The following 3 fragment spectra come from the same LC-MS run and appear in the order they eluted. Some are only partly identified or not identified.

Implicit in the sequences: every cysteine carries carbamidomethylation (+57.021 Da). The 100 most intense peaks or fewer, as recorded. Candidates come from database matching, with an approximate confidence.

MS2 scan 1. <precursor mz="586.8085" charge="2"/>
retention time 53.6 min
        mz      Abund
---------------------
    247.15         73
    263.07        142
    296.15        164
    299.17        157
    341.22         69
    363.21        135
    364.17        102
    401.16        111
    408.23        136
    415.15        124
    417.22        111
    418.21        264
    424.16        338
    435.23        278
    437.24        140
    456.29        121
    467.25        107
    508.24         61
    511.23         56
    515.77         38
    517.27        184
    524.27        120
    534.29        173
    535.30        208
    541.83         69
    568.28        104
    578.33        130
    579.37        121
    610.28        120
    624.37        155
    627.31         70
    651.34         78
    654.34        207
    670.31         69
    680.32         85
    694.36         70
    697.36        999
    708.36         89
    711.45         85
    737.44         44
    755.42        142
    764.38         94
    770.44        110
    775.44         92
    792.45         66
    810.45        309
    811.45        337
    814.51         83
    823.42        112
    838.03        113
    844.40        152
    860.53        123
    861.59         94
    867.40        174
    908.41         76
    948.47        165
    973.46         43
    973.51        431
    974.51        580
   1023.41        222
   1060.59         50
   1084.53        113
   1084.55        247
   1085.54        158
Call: AQYLYVPYR, fairly confident, 95%
Theoretical neutral mass: 1171.6026 Da
Share of listed intensity explained: 32%
Bond coverage: 5 of 8
Protein: LPS-assembly protein LptD (lptD, Q8XA13)
Taxon: Escherichia coli
Neutral mass: 1171.602 Da
Matched peaks:
417.22 → y3-H2O
418.21 → y3-NH3
435.23 → y3
517.27 → y4-NH3
534.29 → y4
680.32 → y5-NH3
697.36 → y5
810.45 → y6
973.51 → y7
1084.55 → y8-NH3
1085.54 → y8-NH3 13C

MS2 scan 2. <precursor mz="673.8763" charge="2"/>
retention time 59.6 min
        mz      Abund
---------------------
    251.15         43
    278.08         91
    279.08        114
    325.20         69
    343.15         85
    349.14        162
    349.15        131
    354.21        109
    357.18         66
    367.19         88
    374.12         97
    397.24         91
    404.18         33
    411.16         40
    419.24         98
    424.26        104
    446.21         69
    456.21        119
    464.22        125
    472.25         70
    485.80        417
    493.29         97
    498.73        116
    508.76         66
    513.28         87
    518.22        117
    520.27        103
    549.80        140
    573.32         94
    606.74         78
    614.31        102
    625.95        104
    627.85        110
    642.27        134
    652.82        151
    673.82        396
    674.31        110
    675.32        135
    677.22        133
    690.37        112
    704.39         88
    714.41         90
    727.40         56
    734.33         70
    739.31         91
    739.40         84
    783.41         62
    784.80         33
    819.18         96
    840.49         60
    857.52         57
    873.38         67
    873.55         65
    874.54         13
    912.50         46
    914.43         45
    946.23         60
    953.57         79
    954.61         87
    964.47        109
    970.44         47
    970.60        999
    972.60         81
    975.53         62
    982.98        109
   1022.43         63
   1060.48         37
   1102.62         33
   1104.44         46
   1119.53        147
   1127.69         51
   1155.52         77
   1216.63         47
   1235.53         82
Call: no reliable match
Neutral mass: 1345.738 Da

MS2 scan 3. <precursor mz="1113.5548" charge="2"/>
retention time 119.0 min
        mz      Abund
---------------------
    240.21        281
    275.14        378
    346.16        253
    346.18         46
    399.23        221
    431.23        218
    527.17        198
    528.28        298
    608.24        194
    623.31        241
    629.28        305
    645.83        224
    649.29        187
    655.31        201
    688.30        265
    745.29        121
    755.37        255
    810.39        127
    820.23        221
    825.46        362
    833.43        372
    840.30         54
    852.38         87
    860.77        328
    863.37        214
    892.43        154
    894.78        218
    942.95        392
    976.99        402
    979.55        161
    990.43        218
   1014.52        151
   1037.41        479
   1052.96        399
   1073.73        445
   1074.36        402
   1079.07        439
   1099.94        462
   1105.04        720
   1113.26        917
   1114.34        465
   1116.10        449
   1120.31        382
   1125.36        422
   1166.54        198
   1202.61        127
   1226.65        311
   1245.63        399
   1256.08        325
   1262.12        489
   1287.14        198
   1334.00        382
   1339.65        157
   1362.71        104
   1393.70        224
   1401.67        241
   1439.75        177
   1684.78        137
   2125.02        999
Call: no peptide assigned
Neutral mass: 2225.095 Da

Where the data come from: The sample originates from Escherichia coli. Conditions of this sample: run type: fraction series; extract: tryptic digest, SCX StageTip fractionation; fraction: SCX fraction 1. Digestion enzyme: trypsin. The mass spectrometer was timsTOF Pro.